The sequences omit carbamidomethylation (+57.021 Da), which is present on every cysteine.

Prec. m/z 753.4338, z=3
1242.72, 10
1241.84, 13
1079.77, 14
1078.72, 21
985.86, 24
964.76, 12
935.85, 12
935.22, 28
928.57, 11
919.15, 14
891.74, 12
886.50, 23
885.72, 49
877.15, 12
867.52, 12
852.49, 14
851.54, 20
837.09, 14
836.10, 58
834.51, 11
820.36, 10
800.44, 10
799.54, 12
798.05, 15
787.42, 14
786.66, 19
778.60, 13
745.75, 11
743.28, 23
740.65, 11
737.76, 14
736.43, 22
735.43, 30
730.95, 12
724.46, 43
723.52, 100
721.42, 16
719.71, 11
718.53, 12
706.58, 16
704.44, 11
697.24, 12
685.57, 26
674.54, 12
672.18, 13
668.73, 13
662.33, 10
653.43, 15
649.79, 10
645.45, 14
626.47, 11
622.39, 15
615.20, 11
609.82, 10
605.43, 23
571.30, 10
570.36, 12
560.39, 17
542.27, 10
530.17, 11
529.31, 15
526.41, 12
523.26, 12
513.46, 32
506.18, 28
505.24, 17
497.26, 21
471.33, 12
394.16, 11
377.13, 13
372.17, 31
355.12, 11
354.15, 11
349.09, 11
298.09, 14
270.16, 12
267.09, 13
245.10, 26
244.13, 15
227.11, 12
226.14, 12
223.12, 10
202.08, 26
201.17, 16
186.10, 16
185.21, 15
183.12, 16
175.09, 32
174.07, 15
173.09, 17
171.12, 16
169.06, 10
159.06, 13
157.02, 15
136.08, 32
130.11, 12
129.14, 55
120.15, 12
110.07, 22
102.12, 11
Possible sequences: {"NSSTVVVSDKYNLKPIPLKR": "secure, 99%"}
Modifications: none
Chemical formula: C101H172N28O30
Mass error: +0.1 ppm
Cleavages seen: 15 of 19
Measured neutral mass: 2257.280 Da
Fragment ions: Imm-Y at 136.08; y1+ at 175.09; b2+ at 202.08; b4-H2O+ at 372.17; y4+ at 513.46; y5+ at 626.47; y11++ at 685.57; b13++ at 704.44; y6+ at 723.52; y6+ isotope at 724.46; y13++ at 786.66; y14++ at 836.10; y7+ at 851.54; y7+ isotope at 852.49; y15++ at 885.72; y16++ at 935.22; y8+ at 964.76; y17++ at 985.86; y9+ at 1078.72; y9+ isotope at 1079.77; y10+ at 1241.84; y10+ isotope at 1242.72

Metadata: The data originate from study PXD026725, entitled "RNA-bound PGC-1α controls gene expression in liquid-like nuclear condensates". The sample analysed here came from Mus musculus. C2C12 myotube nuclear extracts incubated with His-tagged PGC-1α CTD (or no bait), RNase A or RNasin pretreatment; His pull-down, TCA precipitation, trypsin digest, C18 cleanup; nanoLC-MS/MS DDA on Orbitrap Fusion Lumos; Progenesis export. The protein sample was treated with trypsin for digestion. MS2 resolution: low (0.5 m/z tolerance).